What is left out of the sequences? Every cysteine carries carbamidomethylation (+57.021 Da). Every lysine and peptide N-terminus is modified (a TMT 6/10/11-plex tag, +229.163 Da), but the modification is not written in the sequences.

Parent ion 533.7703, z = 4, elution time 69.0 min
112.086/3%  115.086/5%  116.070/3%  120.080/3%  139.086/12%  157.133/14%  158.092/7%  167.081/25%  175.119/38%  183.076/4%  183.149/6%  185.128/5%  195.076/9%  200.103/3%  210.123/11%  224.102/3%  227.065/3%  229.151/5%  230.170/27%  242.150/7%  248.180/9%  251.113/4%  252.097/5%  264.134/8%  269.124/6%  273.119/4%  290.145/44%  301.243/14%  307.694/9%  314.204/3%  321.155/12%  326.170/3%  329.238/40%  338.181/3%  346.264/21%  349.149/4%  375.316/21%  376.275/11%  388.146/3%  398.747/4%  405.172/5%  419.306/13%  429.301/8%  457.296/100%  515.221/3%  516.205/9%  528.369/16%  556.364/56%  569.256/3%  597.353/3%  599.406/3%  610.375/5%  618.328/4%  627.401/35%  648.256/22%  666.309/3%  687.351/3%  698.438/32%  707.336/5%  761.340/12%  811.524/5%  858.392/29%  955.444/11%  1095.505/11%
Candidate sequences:
- VQVAALQAS[Phospho]PPLDQDDR	0.99
Backbone bonds with an ion: 13 of 16
Order not fixed by the main ion series: Q7-S9, D13-Q14
Identified fragments:
  112.086 imm. R-NH3
  157.133 internal AL-CO
  158.092 y1-NH3
  175.119 y1
  185.128 internal AL
  200.103 internal QA
  230.170 cleaved tag
  242.150 internal LQ
  273.119 y2-NH3
  290.145 y2
  301.243 a1
  326.170 internal PLD
  329.238 b1
  388.146 y3-NH3
  405.172 y3
  429.301 a2
  457.296 b2
  515.221 y4-H2O
  516.205 y4-NH3
  528.369 a3
  556.364 b3
  569.256 internal PLDQD
  599.406 a4
  610.375 b4-NH3
  627.401 b4
  648.256 y5
  666.309 internal PPLDQD
  698.438 b5
  761.340 y6
  811.524 b6
  858.392 y7
  955.444 y8
  1095.505 y10-H3PO4

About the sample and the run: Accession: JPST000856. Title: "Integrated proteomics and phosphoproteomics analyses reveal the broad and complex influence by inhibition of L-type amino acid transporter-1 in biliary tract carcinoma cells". Sample organism: Homo sapiens. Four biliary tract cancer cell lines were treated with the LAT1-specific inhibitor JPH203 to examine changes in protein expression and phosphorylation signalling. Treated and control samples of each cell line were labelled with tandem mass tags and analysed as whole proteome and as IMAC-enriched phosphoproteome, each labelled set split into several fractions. The sample: strain: KKU-213; material: biliary tract cancer cells; extract: IMAC phosphopeptide enrichment. The proteins were cleaved with trypsin. Mass spectrometer used: Q Exactive.